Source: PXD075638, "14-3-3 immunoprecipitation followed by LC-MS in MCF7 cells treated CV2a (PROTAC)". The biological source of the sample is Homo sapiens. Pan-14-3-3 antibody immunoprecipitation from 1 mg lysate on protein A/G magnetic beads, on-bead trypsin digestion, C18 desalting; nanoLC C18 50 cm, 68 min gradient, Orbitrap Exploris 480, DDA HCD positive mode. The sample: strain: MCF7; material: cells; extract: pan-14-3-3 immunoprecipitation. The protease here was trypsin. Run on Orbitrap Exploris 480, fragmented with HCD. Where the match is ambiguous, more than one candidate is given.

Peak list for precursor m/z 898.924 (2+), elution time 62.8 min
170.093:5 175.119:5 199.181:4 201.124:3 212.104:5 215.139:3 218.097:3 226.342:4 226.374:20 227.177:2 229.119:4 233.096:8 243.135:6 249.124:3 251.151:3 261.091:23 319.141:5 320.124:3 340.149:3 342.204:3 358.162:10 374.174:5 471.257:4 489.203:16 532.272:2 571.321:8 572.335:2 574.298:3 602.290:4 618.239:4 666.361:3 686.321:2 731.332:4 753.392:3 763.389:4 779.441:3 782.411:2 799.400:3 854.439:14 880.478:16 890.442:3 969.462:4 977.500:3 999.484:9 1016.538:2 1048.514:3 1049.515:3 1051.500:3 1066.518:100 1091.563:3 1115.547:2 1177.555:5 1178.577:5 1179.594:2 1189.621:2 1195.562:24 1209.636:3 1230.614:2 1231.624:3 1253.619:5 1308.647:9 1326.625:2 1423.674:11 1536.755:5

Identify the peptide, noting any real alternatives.
MELDLEPDTSYGGTLR 99%

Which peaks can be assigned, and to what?
y1 = 175.12, internal LD-CO = 201.12, internal TL = 215.14, internal LD = 229.12, a2 = 233.10, internal EL = 243.14, b2 = 261.09, internal ELD-H2O = 340.15, internal LDL = 342.20, internal ELD = 358.16, b3 = 374.17, b4 = 489.20, b5 = 602.29, y6 = 666.36, b6 = 731.33, y7 = 753.39, y8 = 854.44, y9 = 969.46, y10-H2O = 1048.51, y10-H2O+i = 1049.52, y10 = 1066.52, y11-H2O = 1177.56, y11 = 1195.56, y12 = 1308.65, y13 = 1423.67, y14 = 1536.76

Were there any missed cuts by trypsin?
The peptide contains none.